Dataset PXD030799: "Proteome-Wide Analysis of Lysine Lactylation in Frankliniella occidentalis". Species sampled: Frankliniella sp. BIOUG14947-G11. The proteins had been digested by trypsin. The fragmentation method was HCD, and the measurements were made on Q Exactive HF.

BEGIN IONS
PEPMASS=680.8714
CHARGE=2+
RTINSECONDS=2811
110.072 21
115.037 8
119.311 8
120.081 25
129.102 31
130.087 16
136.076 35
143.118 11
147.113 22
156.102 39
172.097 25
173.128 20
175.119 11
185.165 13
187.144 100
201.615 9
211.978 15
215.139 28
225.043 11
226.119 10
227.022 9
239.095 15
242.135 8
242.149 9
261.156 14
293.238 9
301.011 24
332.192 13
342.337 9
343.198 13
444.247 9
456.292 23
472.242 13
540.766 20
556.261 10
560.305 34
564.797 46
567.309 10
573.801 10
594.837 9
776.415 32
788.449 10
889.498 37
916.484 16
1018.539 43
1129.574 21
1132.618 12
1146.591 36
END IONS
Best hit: TLQELDNK[Lactyl]LSK, 85%
Mods: lactylation on K8
Molecular formula: C58H101N15O22
Monoisotopic mass: 1359.7246 Da
Error: +2.7 ppm
Share of listed intensity explained: 49%
Cleavages seen: 5 of 10
Order not shown by the fragments: T1-L2, D6-S10
Peak annotations:
ion	m/z
y1	147.113
y6	776.415
y7	889.498
y8	1018.539
y9	1146.591
y9²⁺	573.801
b2	215.139
b3	343.198
b4	472.242
y1-H2O	129.102
y1-NH3	130.087
y9-NH3	1129.574
y9-H2O²⁺	564.797
b5-H2O	567.309
a2	187.144
a4	444.247
LQ internal	242.149